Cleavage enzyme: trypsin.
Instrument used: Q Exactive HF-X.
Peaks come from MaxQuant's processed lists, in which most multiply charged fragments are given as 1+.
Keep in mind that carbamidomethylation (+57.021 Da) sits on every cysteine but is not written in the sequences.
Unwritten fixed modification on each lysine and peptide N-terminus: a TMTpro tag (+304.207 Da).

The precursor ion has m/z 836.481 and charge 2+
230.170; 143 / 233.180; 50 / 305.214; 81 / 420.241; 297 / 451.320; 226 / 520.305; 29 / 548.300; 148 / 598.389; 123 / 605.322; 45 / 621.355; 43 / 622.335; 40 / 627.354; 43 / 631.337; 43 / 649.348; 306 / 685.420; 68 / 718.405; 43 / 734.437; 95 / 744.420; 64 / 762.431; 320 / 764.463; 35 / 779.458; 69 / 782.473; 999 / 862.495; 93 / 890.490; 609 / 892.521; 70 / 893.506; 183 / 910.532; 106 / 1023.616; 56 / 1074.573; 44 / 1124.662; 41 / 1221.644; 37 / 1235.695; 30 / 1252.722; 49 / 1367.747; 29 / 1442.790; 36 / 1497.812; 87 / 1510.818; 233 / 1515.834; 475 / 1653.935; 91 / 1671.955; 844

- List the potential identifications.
  #1 DQTIQPSFK (confidence 99%)

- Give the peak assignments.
  782.473 y(4)
1671.955 prec
890.490 b(5)
762.431 b(4)
649.348 b(3)
420.241 b(1)
451.320 y(1)
893.506 y(5)-NH3
548.300 b(2)
598.389 y(2)
910.532 y(5)
734.437 a(4)
862.495 a(5)
305.214 intact tag
892.521 y(5)-H2O
685.420 y(3)
744.420 b(4)-H2O
1023.616 y(6)
1252.722 y(8)
1074.573 b(7)
621.355 a(3)
631.337 b(3)-H2O
1124.662 y(7)
1221.644 b(8)
764.463 y(4)-H2O
1235.695 y(8)-NH3
520.305 a(2)

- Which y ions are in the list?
  y1, y2, y3, y4, y5, y6, y7 and y8.

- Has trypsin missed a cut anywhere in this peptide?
  Zero.

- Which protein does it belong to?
  Titin (TTN, A0A9F5I8Y1), residues 23600 to 23608.

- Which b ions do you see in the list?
  b1, b2, b3, b4, b5, b7 and b8.